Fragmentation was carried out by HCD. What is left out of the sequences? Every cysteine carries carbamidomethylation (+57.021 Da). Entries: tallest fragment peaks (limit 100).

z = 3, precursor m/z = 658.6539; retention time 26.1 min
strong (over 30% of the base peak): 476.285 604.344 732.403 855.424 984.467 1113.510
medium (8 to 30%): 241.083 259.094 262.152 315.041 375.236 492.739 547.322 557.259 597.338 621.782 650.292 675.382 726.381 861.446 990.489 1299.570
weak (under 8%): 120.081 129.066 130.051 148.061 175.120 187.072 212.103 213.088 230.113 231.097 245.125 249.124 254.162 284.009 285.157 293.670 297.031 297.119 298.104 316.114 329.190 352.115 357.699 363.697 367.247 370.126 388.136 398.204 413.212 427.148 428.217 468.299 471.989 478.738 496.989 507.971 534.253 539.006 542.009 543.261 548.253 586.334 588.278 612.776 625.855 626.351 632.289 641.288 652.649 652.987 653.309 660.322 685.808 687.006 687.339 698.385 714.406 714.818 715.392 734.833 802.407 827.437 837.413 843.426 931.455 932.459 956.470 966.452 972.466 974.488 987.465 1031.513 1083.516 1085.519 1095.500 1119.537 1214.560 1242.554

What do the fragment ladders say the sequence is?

With m/z 658.6539 and charge 3+, the precursor has a neutral mass of 1972.940 Da.

From a start of water plus a proton (19.018), the y ions read from the C-terminal end:
y1 175.120: +156.102 = R
y2 262.152: +87.032 = S
y3 375.236: +113.084 = L/I
y4 476.285: +101.049 = T
y5 547.322: +71.037 = A
y6 604.344: +57.022 = G
y7 675.382: +71.038 = A
y8 732.403: +57.021 = G
y9 861.446: +129.043 = E
y10 990.489: +129.043 = E
y11 1119.537: +129.048 = E
Delta mass, final y ion to intact peptide (MH+): 854.41 = a gap, left open

b series, N-terminal residue first, counted from a proton (1.007):
b2 254.162: +253.155 = a gap that could be P + R
b3 367.247: +113.085 = L/I
b4 468.299: +101.052 = T
b5 597.338: +129.039 = E
b6 726.381: +129.043 = E
b7 855.424: +129.043 = E
b8 984.467: +129.043 = E
b9 1113.510: +129.043 = E
b10 1242.554: +129.044 = E
b11 1299.570: +57.016 = G

Result: [253.155]LTEEEEEEGAGATLSR, incomplete where a mass is shown. Any L could be I.

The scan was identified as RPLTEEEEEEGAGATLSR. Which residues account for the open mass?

253.155 Da is RP, whose residues add up to 253.154.
The peptide's calculated mass is 1972.934 Da.

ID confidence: 99%
Assigned peaks: 175.12 [y1], 262.15 [y2], 375.24 [y3], 476.29 [y4], 547.32 [y5], 604.34 [y6], 675.38 [y7], 732.40 [y8], 861.45 [y9], 990.49 [y10], 1119.54 [y11], 254.16 [b2], 367.25 [b3], 468.30 [b4], 597.34 [b5], 726.38 [b6], 363.70 [b6^2+], 855.42 [b7], 428.22 [b7^2+], 984.47 [b8], 492.74 [b8^2+], 1113.51 [b9], 557.26 [b9^2+], 1242.55 [b10], 621.78 [b10^2+], 1299.57 [b11], 650.29 [b11^2+], 685.81 [b12^2+], 245.13 [y2-NH3], 586.33 [y6-H2O], 293.67 [y6-H2O^2+], 329.19 [y7-H2O^2+], 357.70 [y8-H2O^2+], 837.41 [b7-H2O], 966.45 [b8-H2O], 1095.50 [b9-H2O], 548.25 [b9-H2O^2+], 612.78 [b10-H2O^2+], 641.29 [b11-H2O^2+], 698.39 [a6], 956.47 [a8], 1085.52 [a9], 1214.56 [a10], 652.65 [p-H2O^3+], 129.07 [internal GA], 187.07 [internal EG], 212.10 [internal GAT-H2O], 213.09 [internal TE-H2O], 230.11 [internal GAT], 231.10 [internal TE], 241.08 [internal EE-H2O], 259.09 [internal EE], 298.10 [internal EEG-H2O], 316.11 [internal EEG], 370.13 [internal EEE-H2O], 388.14 [internal EEE], 652.99 [p-H2O^3+ isotope]